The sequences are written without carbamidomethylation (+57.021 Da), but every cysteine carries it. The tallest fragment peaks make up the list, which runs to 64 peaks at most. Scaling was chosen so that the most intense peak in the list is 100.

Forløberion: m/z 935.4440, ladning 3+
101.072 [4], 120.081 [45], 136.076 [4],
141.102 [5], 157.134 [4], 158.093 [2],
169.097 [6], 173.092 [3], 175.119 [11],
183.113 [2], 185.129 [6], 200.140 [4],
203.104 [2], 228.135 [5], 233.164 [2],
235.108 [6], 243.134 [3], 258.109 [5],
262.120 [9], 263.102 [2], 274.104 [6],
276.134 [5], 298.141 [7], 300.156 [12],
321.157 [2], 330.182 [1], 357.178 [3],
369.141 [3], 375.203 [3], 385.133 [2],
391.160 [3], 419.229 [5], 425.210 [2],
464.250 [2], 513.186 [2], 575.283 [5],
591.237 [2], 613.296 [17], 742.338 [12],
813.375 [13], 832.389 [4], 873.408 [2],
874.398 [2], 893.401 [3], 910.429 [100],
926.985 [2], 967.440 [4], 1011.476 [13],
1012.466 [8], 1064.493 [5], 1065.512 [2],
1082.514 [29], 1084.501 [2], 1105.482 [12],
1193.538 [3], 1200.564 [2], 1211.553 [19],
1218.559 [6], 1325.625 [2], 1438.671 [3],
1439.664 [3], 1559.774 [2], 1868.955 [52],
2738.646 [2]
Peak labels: 101.072 (immonium Q); 120.081 (immonium F); 136.076 (immonium Y); 141.102 (internal-PA-CO); 157.134 (a_2); 158.093 (y_1-NH3); 169.097 (internal-PA); 173.092 (internal-AT); 175.119 (y_1); 185.129 (b_2); 200.140 (internal-NL-CO); 228.135 (internal-NL); 235.108 (internal-DF-CO); 243.134 (internal-LE); 258.109 (internal-QE); 262.120 (internal-FN); 263.102 (internal-DF); 274.104 (internal-TGD); 276.134 (internal-FQ); 298.141 (internal-PAE); 300.156 (b_3); 321.157 (y_2-NH3); 357.178 (internal-NLE); 375.203 (internal-LFN); 391.160 (internal-DFQ); 575.283 (b_5); 613.296 (y_5); 742.338 (y_6); 813.375 (y_7); 832.389 (b_7); 893.401 (y_8-NH3); 910.429 (y_8); 1011.476 (y_9); 1064.493 (y_10-H2O); 1082.514 (y_10); 1105.482 (b_10); 1193.538 (y_11-H2O); 1200.564 (b_11-H2O); 1211.553 (y_11); 1218.559 (b_11); 1438.671 (y_13); 1439.664 (y_13 13C)
Match: LADFQEQTGDLFNLEATPAESTSYR selected as M+1 [probable]
Modifications: none
Share of listed intensity explained: 80%
Cleavages seen: 15 of 24
Order not fixed by the main ion series: L1-A2, F4-Q5, E6-Q7, T8-D10, N13-L14, S21-Y24

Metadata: Protease for the digest: trypsin. Spectrometer: Q Exactive.